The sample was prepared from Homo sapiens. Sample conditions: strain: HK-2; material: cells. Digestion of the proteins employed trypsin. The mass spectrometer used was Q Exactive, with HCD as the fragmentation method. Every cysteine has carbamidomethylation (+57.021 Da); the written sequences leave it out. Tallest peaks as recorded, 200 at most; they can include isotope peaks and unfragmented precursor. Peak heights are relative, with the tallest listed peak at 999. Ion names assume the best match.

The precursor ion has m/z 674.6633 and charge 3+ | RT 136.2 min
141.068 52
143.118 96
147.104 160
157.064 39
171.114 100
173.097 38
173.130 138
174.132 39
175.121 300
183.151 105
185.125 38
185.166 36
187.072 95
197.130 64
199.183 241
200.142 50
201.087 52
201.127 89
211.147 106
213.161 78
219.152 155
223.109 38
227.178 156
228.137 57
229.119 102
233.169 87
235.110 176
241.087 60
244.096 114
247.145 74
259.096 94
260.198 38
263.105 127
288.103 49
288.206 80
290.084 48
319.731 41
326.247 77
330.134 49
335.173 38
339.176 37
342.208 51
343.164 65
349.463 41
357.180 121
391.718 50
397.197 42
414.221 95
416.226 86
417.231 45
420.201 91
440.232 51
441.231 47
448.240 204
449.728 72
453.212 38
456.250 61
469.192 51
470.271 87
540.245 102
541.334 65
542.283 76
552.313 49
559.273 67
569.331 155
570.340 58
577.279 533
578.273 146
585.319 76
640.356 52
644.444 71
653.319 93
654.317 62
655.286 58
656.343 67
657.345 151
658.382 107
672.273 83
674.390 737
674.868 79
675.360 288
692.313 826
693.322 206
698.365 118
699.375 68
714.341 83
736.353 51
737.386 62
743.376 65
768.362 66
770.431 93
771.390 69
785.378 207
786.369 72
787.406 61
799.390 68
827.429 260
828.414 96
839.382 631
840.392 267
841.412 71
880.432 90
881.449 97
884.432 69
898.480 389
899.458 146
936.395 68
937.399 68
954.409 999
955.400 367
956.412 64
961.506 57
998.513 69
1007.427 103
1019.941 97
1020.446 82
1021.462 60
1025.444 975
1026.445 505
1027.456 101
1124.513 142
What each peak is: y1+ +R (175.121), y2+ +I (288.206), y3+ +C (448.240), y4+ +E (577.279), y5+ +D (692.313), y6+ +F (839.382), y6++ (420.201), y7+ +D (954.409), y8+ +A (1025.444), y9+ +V (1124.513), b2+ +LL (227.178), b3+ +D (342.208), b4+ +Q (470.271), b5+ +V (569.331), b7+ +EE (827.429), y4-H2O+ (559.273), y7-H2O+ (936.395), y7-NH3++ (469.192), y8-H2O+ (1007.427), b5-NH3+ (552.313), b8-NH3+ (881.449), a2+ (199.183), int AV-CO (143.118), int AV (171.114), int AD (187.072), int QV-CO (200.142), int EA (201.087), int LD-CO (201.127), int QV (228.137), int LD (229.119), int DF-CO (235.110), int EE-H2O (241.087), int DQ (244.096), int EE (259.096), int DF (263.105), int EC (290.084), int EEA (330.134), int DQV (343.164), int LDQ (357.180), int LDQV (456.250), y5+ M+1 (693.322), y6+ M+1 (840.392), y7-H2O+ M+1 (937.399), y8+ M+1 (1026.445), y8+ M+2 (1027.456)
Call: LLDQVEEAVADFDECIR (0.99)
Monoisotopic mass: 2020.9412 Da | Error: +13.3 ppm | Explained intensity: 55% | Source protein: Mitochondrial import receptor subunit TOM70 (TOMM70, O94826) | Residues: 413-429 | Protein's organism: Homo sapiens | Observed mass: 2020.968 Da